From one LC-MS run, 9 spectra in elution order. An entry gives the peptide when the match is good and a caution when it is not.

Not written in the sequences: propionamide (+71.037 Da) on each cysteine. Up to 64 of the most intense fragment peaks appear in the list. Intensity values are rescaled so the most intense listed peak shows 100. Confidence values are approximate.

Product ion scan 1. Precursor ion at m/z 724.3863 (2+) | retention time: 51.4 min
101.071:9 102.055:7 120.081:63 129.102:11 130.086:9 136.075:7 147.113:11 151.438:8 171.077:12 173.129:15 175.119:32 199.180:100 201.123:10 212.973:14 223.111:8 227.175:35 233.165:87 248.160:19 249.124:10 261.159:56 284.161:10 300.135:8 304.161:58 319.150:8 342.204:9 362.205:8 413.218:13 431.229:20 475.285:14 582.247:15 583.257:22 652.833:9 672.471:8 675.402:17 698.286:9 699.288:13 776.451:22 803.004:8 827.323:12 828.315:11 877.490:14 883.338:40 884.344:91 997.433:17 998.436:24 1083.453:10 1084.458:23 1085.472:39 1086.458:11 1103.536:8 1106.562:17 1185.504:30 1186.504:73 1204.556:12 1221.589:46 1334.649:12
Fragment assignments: 199.18 [a2], 1221.59 [y11], 227.18 [b2], 776.45 [y7], 248.16 [y2], 1106.56 [y10], 675.40 [y6], 877.49 [y8], 475.29 [y4], 1204.56 [y11-17], 147.11 [y1], 129.10 [y1-18], 342.20 [b3], 130.09 [y1-17]
Likeliest peptide: ILDDNTTSINLTK
ID confidence: confident, 99%
Chemical formula: C61H106N16O24 | Monoisotopic mass: 1446.7566 Da | Precursor mass error: +1.0 ppm | Cleavages seen: 8 of 12 | Protein match: Glycine N-acyltransferase-like protein (GLYATL3, E1BI09) | Location: 248-260 | Residues the ladder does not order: D4-N5, S8-I9, N10-L11

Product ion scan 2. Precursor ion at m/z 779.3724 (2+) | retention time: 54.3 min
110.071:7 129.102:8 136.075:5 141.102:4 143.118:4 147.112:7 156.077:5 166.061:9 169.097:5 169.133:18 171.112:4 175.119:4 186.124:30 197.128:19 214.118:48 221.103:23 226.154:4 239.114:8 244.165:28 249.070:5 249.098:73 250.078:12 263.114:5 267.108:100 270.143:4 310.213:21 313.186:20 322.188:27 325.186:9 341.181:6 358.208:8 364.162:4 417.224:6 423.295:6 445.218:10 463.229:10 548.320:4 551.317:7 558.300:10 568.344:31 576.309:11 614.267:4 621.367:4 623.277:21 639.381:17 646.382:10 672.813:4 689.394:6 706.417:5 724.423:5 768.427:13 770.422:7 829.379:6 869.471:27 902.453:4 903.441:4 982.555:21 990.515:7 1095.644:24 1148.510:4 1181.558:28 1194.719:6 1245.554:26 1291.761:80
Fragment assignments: 214.12 [b2], 186.12 [a2], 1181.56 [y11-64], 322.19 [y2], 1245.55 [y11], 623.28 [y11^2], 313.19 [b3], 829.38 [y7], 1148.51 [y10], 175.12 [y1], 672.81 [y12^2], 270.14 [int. PAT], 614.27 [y11-18^2]
Likeliest peptide: NVVPATM(ox)SASFDFR
ID confidence: likely, 75%

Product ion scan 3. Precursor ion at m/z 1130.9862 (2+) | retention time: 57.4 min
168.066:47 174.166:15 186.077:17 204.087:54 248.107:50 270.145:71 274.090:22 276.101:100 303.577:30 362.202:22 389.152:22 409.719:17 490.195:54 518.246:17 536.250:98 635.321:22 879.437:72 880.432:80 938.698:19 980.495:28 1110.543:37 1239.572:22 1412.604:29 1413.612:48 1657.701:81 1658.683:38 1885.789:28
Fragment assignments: 276.10 [b2], 536.25 [y4], 879.44 [y7], 490.20 [b4], 248.11 [a2], 1413.61 [y11 iso1], 1412.60 [y11], 980.50 [y8], 635.32 [y5], 362.20 [y3], 518.25 [y4-18]
Likeliest peptide: TCVDIDECEETPFVCSQK at M+2
ID confidence: probable, 90%
Chemical formula: C93H147N23O36S3 | Monoisotopic mass: 2257.9541 Da | Cleavages seen: 8 of 17 | Protein match: Low-density lipoprotein receptor-related protein 2 (LRP2, F1N6H1) | Location: 3145-3162 | Residues the ladder does not order: T1-C2, V3-D4, I5-E7, C8-E10, P12-F13, S16-K18

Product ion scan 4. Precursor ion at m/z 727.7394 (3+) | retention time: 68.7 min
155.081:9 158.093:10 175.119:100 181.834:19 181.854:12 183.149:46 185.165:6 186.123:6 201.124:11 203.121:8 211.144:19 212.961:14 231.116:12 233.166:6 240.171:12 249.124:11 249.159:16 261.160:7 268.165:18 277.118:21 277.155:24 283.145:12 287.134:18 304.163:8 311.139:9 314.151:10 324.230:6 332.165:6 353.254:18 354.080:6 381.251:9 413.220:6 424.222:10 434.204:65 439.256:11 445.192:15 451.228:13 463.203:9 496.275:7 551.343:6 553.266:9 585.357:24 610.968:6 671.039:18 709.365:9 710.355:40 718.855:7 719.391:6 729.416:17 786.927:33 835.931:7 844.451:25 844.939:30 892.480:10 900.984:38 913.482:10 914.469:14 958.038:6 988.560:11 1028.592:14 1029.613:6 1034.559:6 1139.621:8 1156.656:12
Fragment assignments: 900.98 [y16^2], 786.93 [y14^2], 844.45 [y15^2], 585.36 [y5], 268.17 [b3], 353.25 [a4], 671.04 [y18^3], 729.42 [y13^2], 1028.59 [y9], 240.17 [a3], 1156.66 [y10], 439.26 [int. PILD], 892.48 [y16-17^2], 381.25 [b4], 1139.62 [y10-17], 835.93 [y15-17^2], 1034.56 [y19^2], 324.23 [int. PIL]
Likeliest peptide: IGPILDN(deam)STLQSEVKPVLEK
ID confidence: probable, 90%
Chemical formula: C97H165N23O33 | Monoisotopic mass: 2180.1940 Da | Precursor mass error: +1.1 ppm | Cleavages seen: 10 of 19 | Protein match: Serine/threonine-protein phosphatase 2A 65 kDa regulatory subunit A alpha isoform (PPP2R1A, Q32PI5) | Location: 547-566 | Residues the ladder does not order: S8-L10, S12-K15, P16-K20

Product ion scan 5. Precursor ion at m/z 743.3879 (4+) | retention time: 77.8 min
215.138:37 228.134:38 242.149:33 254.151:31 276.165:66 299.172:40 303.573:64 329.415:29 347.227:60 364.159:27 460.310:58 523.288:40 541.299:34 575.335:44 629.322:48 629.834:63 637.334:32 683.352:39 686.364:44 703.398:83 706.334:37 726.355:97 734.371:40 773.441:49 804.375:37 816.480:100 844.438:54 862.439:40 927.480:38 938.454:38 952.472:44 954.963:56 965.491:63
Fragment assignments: 816.48 [y7], 703.40 [y6], 347.23 [y3], 460.31 [y4], 954.96 [b18-18^2], 575.34 [y5], 686.36 [y6-17], 523.29 [b5-18], 299.17 [int. IGQ], 215.14 [a2], 541.30 [b5]
Likeliest peptide: EIGQLIVQSAEDPEKSDSQVIQDISLK at M+1
ID confidence: possible, 45%
Not ruled out: EIGQLIVQSAEDPEKSDSQ(deam)VIQDISLK - unlikely, 10%
Deamidation and a 13C precursor both add about 1 Da.

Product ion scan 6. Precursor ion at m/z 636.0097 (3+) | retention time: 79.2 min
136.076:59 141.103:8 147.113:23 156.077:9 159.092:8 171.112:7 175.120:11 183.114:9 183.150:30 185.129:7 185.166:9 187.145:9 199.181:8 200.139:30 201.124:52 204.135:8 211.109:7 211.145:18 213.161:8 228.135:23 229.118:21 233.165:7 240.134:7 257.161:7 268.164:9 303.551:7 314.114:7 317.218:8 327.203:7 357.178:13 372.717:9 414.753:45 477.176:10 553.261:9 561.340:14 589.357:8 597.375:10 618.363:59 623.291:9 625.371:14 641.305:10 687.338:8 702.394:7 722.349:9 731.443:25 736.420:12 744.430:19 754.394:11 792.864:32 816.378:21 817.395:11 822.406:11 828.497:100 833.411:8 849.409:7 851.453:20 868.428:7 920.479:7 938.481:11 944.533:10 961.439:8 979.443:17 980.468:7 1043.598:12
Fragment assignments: 828.50 [y8], 618.36 [y6], 136.08 [immonium Y], 201.12 [a2], 414.75 [y8^2], 183.15 [int. PL-28], 731.44 [y7], 147.11 [y1], 229.12 [b2], 211.15 [int. PL], 979.44 [b7], 625.37 [int. PLGPFL], 561.34 [y5], 357.18 [b3], 268.16 [int. PLG], 317.22 [y3], 961.44 [b7-18], 687.34 [b5], 159.09 [immonium W], 204.14 [y2], 171.11 [int. LG], 257.16 [int. QK], 211.11 [b2-18]
Likeliest peptide: DIQKW(ox)EYVPLGPFLGK
ID confidence: likely, 70%

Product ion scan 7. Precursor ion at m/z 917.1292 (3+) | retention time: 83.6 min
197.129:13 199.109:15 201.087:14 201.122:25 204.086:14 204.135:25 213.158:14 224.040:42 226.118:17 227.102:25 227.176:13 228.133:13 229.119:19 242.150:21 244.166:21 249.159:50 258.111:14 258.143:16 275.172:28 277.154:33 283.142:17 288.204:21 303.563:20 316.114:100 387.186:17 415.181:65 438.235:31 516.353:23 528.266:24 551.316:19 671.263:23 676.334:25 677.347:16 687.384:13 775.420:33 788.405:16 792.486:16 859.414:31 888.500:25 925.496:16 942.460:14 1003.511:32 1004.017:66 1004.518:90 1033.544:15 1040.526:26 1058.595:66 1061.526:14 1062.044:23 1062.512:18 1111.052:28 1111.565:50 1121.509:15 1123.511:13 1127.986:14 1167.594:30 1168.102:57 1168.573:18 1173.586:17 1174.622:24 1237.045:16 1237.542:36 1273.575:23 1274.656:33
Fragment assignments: 316.11 [b3], 1004.52 [y18^2 iso1], 1004.02 [y18^2], 415.18 [b4], 1168.10 [y21^2 iso1], 438.24 [y4], 1167.59 [y21^2], 275.17 [y3], 1111.05 [y20^2], 1040.53 [y10], 204.14 [y2], 528.27 [b5], 551.32 [y5], 387.19 [a4], 925.50 [y9], 258.14 [y3-17], 1061.53 [y19^2]
Likeliest peptide: DAEVIVDWRPLDDALDSSSILYAGK at M+1
ID confidence: probable, 90%
Chemical formula: C122H190N30O42 | Monoisotopic mass: 2747.3654 Da | Cleavages seen: 11 of 24 | Protein match: TBC1 domain family member 15 (TBC1D15, A0A3Q1MTW0) | Location: 44-68 | Residues the ladder does not order: D1-E3, W8-L15, S17-I20, G24-K25

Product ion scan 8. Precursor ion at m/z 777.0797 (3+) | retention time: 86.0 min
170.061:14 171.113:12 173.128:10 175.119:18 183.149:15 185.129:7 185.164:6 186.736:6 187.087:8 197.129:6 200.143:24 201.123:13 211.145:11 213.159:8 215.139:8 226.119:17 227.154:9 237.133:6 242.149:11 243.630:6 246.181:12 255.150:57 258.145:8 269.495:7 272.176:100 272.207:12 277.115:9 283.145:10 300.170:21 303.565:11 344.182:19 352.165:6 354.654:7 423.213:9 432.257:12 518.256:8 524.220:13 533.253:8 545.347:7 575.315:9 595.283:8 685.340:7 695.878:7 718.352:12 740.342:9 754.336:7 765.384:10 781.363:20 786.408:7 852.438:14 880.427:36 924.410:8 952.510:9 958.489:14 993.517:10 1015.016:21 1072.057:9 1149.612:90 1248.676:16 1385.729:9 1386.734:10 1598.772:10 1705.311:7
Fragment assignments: 272.18 [a2], 1149.61 [y10], 300.17 [b2], 1015.02 [y18^2], 1248.68 [y11], 524.22 [int. AEWH], 432.26 [y3], 246.18 [y2], 242.15 [int. GLA], 1386.73 [y12 iso1], 1385.73 [y12], 575.32 [y10^2], 423.21 [int. WHV], 258.15 [int. LSG], 786.41 [y13^2], 545.35 [y4]
Likeliest peptide: WLSGLAEWHVPTAGMFLWVK at M+1
ID confidence: probable, 90%
Chemical formula: C114H162N26O25S | Monoisotopic mass: 2327.1925 Da | Cleavages seen: 8 of 19 | Protein match: Kynurenine/alpha-aminoadipate aminotransferase, mitochondrial (AADAT, Q5E9N4) | Location: 340-359 | Residues the ladder does not order: W1-L2, S3-E7, P11-F16, V19-K20

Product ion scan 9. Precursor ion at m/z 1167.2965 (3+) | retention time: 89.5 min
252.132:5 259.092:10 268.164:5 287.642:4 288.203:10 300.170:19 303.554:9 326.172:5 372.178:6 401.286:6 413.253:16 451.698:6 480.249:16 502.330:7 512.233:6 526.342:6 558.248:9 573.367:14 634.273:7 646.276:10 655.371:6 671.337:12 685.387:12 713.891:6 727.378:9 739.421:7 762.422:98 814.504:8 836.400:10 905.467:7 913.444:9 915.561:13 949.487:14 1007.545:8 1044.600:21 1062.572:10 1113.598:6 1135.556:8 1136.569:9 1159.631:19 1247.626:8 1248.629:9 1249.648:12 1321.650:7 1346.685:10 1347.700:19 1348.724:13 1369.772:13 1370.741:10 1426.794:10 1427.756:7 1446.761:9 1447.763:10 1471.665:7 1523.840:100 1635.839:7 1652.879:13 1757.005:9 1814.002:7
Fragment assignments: 1523.84 [y14], 762.42 [y14^2], 1044.60 [y9], 1347.70 [y26-18^2], 1159.63 [y10], 300.17 [b2], 413.25 [b3], 949.49 [b7], 573.37 [y5], 1369.77 [y12], 1652.88 [y15], 915.56 [y8], 685.39 [y12^2], 288.20 [y2], 1062.57 [b8], 1426.79 [y13], 814.50 [y7], 502.33 [y4], 1635.84 [y15-17], 526.34 [b4], 401.29 [y3], 713.89 [y13^2], 268.16 [int. GPL], 252.13 [int. PGP], 326.17 [int. PLD]
Likeliest peptide: LWIIMEYLGGGSALDLLEPGPLDETQIATILR at M+2
ID confidence: confident, 99%
Chemical formula: C160H257N37O48S | Monoisotopic mass: 3496.8527 Da | Cleavages seen: 17 of 31 | Protein match: Serine/threonine-protein kinase 24 (STK24, A0AAA9SDZ0) | Location: 172-203 | Residues the ladder does not order: L1-W2, M5-Y7, G9-L17, P21-L22, Q26-I27, L31-R32

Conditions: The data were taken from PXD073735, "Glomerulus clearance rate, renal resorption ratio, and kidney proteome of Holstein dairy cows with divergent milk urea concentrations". The sample was sourced from Bos taurus. The sample: strain: German Holstein; material: kidney cortex and medulla; medium: total mixed ration, 15% crude protein. Enzyme: trypsin. The instrument used was Q Exactive HF.